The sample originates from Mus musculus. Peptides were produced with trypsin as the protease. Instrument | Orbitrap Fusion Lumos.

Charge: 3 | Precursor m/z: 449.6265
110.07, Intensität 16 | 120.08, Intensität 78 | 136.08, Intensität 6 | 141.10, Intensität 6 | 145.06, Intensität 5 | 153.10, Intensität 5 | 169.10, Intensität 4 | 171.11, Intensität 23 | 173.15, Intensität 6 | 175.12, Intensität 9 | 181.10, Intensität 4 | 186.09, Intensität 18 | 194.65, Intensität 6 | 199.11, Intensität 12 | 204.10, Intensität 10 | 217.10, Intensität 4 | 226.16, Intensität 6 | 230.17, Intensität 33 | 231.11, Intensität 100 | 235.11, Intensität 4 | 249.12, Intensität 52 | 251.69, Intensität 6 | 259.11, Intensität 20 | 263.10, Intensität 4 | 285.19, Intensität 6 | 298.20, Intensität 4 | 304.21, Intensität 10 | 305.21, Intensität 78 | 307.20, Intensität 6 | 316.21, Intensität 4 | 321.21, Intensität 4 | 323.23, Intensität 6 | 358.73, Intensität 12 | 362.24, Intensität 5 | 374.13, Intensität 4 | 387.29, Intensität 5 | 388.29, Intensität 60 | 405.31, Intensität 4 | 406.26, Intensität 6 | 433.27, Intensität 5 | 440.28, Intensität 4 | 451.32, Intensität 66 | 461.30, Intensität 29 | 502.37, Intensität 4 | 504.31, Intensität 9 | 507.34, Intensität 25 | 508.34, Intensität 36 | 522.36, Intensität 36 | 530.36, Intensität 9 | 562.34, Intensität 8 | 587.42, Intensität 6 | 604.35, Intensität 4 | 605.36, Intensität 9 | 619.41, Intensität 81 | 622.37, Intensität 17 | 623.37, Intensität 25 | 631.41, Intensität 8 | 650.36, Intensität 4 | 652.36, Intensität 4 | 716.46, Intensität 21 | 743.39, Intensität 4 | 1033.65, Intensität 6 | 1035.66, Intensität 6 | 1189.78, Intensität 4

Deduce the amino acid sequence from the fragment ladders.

With m/z 449.6265 and charge 3+, the precursor has a neutral mass of 1345.858 Da.

y series, read from the C-terminus, beginning at water plus a proton (19.018):
y1 451.32: +432.30 = K(+304.21)
y2 522.36: +71.04 = A
y3 619.41: +97.05 = P
y4 716.46: +97.05 = P
How far from the last y ion to MH+? 630.40 = residues left unassigned

b ladder from the N-terminus, baseline proton = 1.007:
b2 199.11: +198.10 = perhaps P + T (order unknown)
b3 631.41: +432.30 = K(+304.21)

Partial sequence: (198.10 Da)K(tmtpro)PPAK(tmtpro).

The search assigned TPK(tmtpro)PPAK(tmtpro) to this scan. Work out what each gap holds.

198.10 Da is TP, whose residues add up to 198.100.
Whole peptide: calculated 1345.858 Da, measured 1345.858.

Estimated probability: 95%
Matched peaks: 451.32 = y_1 | 226.16 = y_1++ | 522.36 = y_2 | 619.41 = y_3 | 716.46 = y_4 | 358.73 = y_4++ | 199.11 = b_2 | 631.41 = b_3 | 316.21 = b_3++ | 181.10 = b_2-H2O | 307.20 = b_3-H2O++ | 171.11 = a_2 | 305.21 = tag ion